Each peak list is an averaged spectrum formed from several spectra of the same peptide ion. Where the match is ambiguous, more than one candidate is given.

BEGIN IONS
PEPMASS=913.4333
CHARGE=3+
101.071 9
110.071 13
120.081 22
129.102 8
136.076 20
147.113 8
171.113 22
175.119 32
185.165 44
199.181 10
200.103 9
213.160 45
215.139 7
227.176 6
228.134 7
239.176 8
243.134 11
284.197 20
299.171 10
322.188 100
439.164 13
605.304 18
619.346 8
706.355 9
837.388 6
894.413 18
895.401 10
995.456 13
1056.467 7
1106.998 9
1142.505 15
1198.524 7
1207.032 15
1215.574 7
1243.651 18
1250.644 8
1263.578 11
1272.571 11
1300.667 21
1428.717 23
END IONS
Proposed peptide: VLIEATSNQVNQFGGYTGMTPADFR with a sodium ion in place of a proton (+21.982 Da) (unlocalised)
Estimated confidence: probable, 90%
Other candidates: none
Organism: Escherichia coli
Identified fragments:
322.188 → y2
213.160 → b2
185.165 → a2
175.119 → y1
120.081 → immonium F
136.076 → immonium Y
894.413 → y8
605.304 → y5
1207.032 → y22(2+)
995.456 → y9
1263.578 → y23(2+)
1272.571 → y12
895.401 → y8 M+1
199.181 → internal LI-CO
706.355 → y6
101.071 → immonium Q
1198.524 → y11-NH3
228.134 → internal QV
227.176 → internal LI
837.388 → y7

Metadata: The biological source of the sample is Escherichia coli. Which fragmentation method? HCD.